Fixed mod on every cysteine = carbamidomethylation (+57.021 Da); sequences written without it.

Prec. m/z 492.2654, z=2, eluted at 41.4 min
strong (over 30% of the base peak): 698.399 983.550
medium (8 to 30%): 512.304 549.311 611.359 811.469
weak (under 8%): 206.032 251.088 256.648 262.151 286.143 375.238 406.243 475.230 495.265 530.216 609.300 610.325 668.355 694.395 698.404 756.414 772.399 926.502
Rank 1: GDLSVHISR
Reliability: almost certain
Competing matches: nothing close
Molecular formula: C41H70N14O14 | Precursor mass error: -3.4 ppm | Backbone bonds with an ion: 7 of 8 | Residues whose order the peaks leave open: S8-R9
Explained peaks: 698.40: y6; 611.36: y5; 512.30: y4; 811.47: y7; 406.24: y7 2+; 926.50: y8; 256.65: y4 2+; 262.15: y2; 286.14: b3; 375.24: y3; 495.27: y4-NH3; 609.30: b6

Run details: The sample comes from Xenopus laevis. Experimental condition: material: chromatin immunoprecipitate from sperm nuclei replicated in egg extract; extract: formaldehyde cross-linked chromatin immunoprecipitation, in-gel tryptic digest. Digested with trypsin. Acquired on TripleTOF 4600.